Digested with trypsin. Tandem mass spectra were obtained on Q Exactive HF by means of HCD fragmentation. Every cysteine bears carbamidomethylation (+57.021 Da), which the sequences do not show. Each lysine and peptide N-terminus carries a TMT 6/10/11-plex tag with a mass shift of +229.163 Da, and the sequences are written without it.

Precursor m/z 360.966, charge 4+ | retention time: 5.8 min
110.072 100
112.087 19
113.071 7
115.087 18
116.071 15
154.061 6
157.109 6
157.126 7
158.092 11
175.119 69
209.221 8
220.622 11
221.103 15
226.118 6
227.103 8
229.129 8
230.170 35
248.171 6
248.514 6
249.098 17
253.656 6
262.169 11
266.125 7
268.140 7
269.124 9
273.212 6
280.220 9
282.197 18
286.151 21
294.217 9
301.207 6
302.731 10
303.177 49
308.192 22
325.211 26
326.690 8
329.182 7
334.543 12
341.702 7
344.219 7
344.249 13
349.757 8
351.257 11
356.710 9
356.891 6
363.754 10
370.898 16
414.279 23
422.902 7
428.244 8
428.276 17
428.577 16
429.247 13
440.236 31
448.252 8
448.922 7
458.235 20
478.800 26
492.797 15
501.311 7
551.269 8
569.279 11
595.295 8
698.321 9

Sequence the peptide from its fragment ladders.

A neutral mass of 1439.835 Da follows from the precursor at m/z 360.966 with charge 4+.

Series: y; read from: C-terminus; start: water plus a proton (19.018):
y1 175.119: +156.101 = R
y2 303.177: +128.058 = Q
y3 440.236: +137.059 = H
y4 569.279: +129.043 = E
y5 698.321: +129.042 = E
The whole peptide (MH+) lies 742.52 above the last y ion, matching a gap that fits K(+229.16) + R, after taking off the terminal +229.16 (order open)

Partial sequence: [742.52]EEHQR.

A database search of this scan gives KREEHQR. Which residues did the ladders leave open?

742.52: (+229.16)-K(+229.16)R, 742.522 by calculation
The peptide's calculated mass is 1439.836 Da.

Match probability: 99%
Ion assignments:
ion	m/z
H immonium	110.07
R-NH3 immonium	112.09
y1-H2O	157.11
y1-NH3	158.09
y1	175.12
y3++	220.62
intact tag	230.17
b2+++	248.51
int. HQ	266.13
y2-NH3	286.15
b1++	294.22
y2	303.18
b4+++	334.54
prec-NH3++++	356.71
b2-NH3++	363.75
b3-NH3++	428.28
y3	440.24
b4-NH3++	492.80
b4++	501.31
y4-H2O	551.27
y4	569.28
y5	698.32